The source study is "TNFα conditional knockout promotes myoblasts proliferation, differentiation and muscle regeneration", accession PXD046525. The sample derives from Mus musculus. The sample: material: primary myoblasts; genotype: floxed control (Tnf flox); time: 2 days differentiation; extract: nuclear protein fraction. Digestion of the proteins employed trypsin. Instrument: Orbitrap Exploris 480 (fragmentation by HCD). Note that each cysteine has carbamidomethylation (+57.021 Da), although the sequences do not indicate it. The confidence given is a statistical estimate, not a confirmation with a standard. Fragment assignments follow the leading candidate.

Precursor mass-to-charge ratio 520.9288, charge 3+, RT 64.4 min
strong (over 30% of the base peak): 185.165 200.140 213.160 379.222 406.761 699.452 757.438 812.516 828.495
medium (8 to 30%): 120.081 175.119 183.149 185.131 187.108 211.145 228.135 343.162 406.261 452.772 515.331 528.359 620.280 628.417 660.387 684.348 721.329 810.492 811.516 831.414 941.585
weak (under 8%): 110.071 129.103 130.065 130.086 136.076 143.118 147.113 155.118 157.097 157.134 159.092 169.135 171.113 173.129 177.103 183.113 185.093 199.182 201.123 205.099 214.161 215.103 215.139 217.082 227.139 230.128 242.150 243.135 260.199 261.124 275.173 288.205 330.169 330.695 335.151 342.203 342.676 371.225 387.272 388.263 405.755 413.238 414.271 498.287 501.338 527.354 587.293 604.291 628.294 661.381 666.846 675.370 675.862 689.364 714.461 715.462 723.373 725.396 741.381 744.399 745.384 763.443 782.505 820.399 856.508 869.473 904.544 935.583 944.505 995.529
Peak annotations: {"y1 +R": 175.119, "y2 +C": 335.151, "y5 +VGE": 620.280, "y6 +T": 721.329, "y7 +V": 820.399, "y13²⁺": 723.373, "b2 +DV": 215.103, "b3 +Q": 343.162, "b6 +IGD": 628.294, "b7 +I": 741.381, "a2": 187.108}
Peptide call: DVQIGDIVTVGECR
How sure: 90%
Calculated monoisotopic mass: 1559.7614 Da; Bond coverage: 9 of 13; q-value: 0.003